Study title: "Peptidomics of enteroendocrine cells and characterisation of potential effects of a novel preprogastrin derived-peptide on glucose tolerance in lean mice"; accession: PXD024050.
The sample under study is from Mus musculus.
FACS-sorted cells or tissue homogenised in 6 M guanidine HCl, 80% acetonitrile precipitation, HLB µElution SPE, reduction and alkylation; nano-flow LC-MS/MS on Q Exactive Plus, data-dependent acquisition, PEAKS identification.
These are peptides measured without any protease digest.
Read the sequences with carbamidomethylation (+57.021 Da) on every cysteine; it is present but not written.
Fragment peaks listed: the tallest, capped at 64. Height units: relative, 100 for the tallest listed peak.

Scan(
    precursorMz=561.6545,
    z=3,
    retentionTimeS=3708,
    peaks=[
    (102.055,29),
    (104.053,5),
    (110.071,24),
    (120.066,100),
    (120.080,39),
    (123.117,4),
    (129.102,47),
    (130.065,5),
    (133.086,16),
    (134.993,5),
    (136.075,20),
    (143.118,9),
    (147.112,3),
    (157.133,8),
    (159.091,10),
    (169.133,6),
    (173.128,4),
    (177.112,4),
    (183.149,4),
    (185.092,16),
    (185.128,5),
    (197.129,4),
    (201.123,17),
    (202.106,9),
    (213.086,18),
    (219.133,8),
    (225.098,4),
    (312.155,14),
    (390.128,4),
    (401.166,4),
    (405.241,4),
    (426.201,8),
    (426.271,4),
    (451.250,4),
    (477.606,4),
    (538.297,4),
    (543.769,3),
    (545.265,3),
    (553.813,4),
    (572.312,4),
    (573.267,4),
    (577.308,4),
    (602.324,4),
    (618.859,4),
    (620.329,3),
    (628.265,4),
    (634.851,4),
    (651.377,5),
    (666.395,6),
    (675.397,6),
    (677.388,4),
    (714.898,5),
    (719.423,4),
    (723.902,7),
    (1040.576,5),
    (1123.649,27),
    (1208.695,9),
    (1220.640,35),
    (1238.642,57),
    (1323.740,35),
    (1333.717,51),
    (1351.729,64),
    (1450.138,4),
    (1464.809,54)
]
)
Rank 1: DPVNFKLLSHSLLVT
Certainty: 99%
Alternative assignments: none found
Modified residues: none | Theoretical neutral mass: 1681.9403 Da | Protein's organism: Bos taurus | Precursor neutral mass: 1681.942 Da | Residues the ladder does not order: D1-P2, K6-S11
Assignments:
102.055,y1-H2O
110.071,imm(H)
120.066,y1
120.080,imm(F)
169.133,int. PV-CO
185.092,a2
197.129,int. PV
201.123,y2-H2O
213.086,b2
219.133,y2
225.098,int. SH
312.155,b3
426.201,b4
573.267,b5
651.377,y6-H2O
677.388,y12-H2O++
723.902,b13-H2O++
1220.640,b11-H2O
1238.642,b11
1323.740,a12
1333.717,b12-H2O
1351.729,b12
1464.809,b13